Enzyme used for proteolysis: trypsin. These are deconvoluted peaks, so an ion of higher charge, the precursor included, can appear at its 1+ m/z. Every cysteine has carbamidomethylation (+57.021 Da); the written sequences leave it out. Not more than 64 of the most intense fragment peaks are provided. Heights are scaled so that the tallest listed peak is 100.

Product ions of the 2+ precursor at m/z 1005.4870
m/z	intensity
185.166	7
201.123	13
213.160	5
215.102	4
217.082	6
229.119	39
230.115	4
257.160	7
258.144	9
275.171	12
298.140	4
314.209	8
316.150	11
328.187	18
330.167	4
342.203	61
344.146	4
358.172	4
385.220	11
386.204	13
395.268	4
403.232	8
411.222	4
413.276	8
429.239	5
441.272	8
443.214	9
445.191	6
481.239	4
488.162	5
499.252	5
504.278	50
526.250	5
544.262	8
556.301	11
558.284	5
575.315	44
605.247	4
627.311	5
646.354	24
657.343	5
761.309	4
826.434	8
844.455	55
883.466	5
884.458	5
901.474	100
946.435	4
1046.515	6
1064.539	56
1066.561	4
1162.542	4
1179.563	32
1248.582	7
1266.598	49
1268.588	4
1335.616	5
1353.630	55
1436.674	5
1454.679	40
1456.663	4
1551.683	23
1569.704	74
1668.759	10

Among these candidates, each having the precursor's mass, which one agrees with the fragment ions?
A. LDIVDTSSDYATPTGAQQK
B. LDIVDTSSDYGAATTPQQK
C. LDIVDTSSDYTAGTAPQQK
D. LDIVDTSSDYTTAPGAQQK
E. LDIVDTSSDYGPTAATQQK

LDIVDTSSDYGPTAATQQK, listed as E. Matching the b and y ions to the spectrum gives 16 for A, 17 for B, 16 for C, 16 for D and 20 for E.

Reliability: firm
Labelled peaks:
| m/z | ion |
|---|---|
| 185.166 | internal IV-CO |
| 201.123 | a2 |
| 213.160 | internal IV |
| 215.102 | internal VD |
| 217.082 | internal DT |
| 229.119 | b2 |
| 230.115 | internal TQ |
| 257.160 | y2-H2O |
| 258.144 | y2-NH3 |
| 275.171 | y2 |
| 298.140 | internal VDT-H2O |
| 314.209 | a3 |
| 316.150 | internal VDT |
| 328.187 | internal DIV |
| 342.203 | b3 |
| 358.172 | internal TQQ |
| 385.220 | y3-H2O |
| 386.204 | y3-NH3 |
| 403.232 | y3 |
| 413.276 | a4 |
| 441.272 | b4 |
| 443.214 | internal DIVD |
| 504.278 | y4 |
| 556.301 | b5 |
| 558.284 | y5-NH3 |
| 575.315 | y5 |
| 646.354 | y6 |
| 657.343 | b6 |
| 844.455 | y8 |
| 883.466 | y9-H2O |
| 901.474 | y9 |
| 946.435 | b9 |
| 1064.539 | y10 |
| 1162.542 | y11-NH3 |
| 1179.563 | y11 |
| 1248.582 | y12-H2O |
| 1266.598 | y12 |
| 1335.616 | y13-H2O |
| 1353.630 | y13 |
| 1436.674 | y14-H2O |
| 1454.679 | y14 |
| 1551.683 | y15-H2O |
| 1569.704 | y15 |
| 1668.759 | y16 |